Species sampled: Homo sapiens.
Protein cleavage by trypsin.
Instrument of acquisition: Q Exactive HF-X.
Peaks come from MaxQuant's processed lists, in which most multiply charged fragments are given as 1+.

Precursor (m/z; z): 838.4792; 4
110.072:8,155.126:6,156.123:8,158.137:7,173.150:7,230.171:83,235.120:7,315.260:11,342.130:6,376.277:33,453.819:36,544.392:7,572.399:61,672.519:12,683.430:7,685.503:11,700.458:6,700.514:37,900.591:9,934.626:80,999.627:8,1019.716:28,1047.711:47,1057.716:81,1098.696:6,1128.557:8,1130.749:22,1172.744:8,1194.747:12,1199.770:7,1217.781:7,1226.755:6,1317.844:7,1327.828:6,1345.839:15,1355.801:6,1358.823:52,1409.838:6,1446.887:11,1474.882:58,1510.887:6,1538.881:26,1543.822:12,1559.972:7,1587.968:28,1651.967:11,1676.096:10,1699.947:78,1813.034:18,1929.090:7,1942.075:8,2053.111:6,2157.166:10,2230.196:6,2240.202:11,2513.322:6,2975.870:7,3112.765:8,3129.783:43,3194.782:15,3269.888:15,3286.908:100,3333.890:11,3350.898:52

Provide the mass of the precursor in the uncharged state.
3349.888 Da = 4 × (m/z − 1.00728).

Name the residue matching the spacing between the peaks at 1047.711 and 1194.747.
Measured gap 147.036 versus residue mass 147.035: a match to methionine (M) with oxidation.

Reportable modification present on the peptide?
Yes: a TMT 6/10/11-plex tag on the N-terminus, a TMT 6/10/11-plex tag on K2, oxidation on M6, a TMT 6/10/11-plex tag on K16 and a TMT 6/10/11-plex tag on K20.

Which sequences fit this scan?
[+229.1629]-IK[+229.1629]PHLM[+15.9949]SQELPEDWDK[+229.1629]QPVK[+229.1629]
Conf.: secure

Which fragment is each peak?
110.072 -> H immonium; 230.171 -> whole tag; 235.120 -> int. PH; 315.260 -> a1; 342.130 -> int. PED; 376.277 -> y1; 572.399 -> y3; 672.519 -> a2; 683.430 -> y4-NH3; 700.458 -> y4; 700.514 -> b2; 934.626 -> b4; 1019.716 -> a5; 1047.711 -> b5; 1057.716 -> y5; 1130.749 -> b6-CH4SO; 1172.744 -> y6; 1194.747 -> b6; 1217.781 -> b7-CH4SO; 1345.839 -> b8-CH4SO; 1358.823 -> y7; 1409.838 -> b8; 1474.882 -> b9-CH4SO; 1510.887 -> a9; 1538.881 -> b9; 1587.968 -> b10-CH4SO; 1651.967 -> b10; 1699.947 -> y10; 1813.034 -> y11; 1929.090 -> b13-CH4SO; 1942.075 -> y12; 2053.111 -> y13-NH3; 2157.166 -> y14; 2230.196 -> b15-CH4SO; 2240.202 -> y15-CH4SO; 3350.898 -> parent